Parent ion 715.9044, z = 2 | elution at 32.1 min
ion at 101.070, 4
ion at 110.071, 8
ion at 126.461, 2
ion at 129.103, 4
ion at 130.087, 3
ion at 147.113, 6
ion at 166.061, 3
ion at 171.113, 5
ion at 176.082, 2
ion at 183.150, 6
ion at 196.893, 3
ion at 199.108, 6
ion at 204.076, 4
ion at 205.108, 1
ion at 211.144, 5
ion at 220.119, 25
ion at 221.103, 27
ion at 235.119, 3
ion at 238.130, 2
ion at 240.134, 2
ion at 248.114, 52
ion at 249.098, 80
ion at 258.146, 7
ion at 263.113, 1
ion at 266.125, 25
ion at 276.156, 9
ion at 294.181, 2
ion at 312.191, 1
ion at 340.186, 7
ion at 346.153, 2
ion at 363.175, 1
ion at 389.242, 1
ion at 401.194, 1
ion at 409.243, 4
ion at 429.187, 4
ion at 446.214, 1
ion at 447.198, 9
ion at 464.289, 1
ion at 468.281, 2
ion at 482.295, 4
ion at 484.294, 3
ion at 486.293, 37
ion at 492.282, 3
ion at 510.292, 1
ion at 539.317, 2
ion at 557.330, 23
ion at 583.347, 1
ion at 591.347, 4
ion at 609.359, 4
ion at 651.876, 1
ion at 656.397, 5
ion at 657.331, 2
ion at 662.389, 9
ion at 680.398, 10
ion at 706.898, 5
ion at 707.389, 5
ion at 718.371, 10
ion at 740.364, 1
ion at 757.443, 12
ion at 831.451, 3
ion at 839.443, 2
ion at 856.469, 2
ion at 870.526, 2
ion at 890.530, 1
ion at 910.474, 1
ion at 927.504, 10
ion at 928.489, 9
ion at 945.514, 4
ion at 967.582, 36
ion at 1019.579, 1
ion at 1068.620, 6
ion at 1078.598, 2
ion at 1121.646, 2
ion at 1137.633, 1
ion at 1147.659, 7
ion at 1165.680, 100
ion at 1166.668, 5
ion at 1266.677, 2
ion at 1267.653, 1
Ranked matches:
  QHPTPLTVAPIEK 0.99
Modifications: none
Calculated monoisotopic mass: 1429.7929 Da
Precursor error: +0.9 ppm
Explained intensity: 80%
Bond coverage: 12 of 12
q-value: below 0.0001
Protein match: Oxysterol-binding protein (SMACR_04218, A0A8S8ZQZ7)
Protein positions: 288-300
Species: Sordaria macrospora
Stretches of unproven order: none
Assignments:
101.070 a1
110.071 H immonium
129.103 y1-H2O
130.087 y1-NH3
147.113 y1
171.113 int(VA)
183.150 int(PL-CO)
199.108 int(PT)
211.144 int(PL)
235.119 int(HP)
238.130 a2
248.114 b2-H2O
249.098 b2-NH3
258.146 y2-H2O
266.125 b2
276.156 y2
294.181 int(TPL-H2O)
312.191 int(TPL)
340.186 int(PIE)
346.153 b3-NH3
363.175 b3
389.242 y3
409.243 int(PTPL)
446.214 b4-H2O
447.198 b4-NH3
468.281 y4-H2O
482.295 int(PLTVA)
484.294 y9++
486.293 y4
510.292 int(PTPLT)
539.317 y5-H2O
557.330 y5
583.347 y11++
609.359 int(PTPLTV)
651.876 y12++
656.397 y6
657.331 b6-NH3
706.898 precursor-H2O++
707.389 precursor-NH3++
757.443 y7
856.469 b8-H2O
870.526 y8
927.504 b9-H2O
928.489 b9-NH3
945.514 b9
967.582 y9
1068.620 y10
1137.633 b11-H2O
1147.659 y11-H2O
1165.680 y11
1266.677 b12-H2O
1267.653 b12-NH3

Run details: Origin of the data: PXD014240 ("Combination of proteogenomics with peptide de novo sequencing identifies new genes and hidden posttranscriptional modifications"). This sample is of Sordaria macrospora origin. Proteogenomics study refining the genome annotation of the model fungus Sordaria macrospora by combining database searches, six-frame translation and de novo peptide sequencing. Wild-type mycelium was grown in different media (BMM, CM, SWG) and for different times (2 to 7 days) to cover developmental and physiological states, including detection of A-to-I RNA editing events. The peptides result from digestion with trypsin.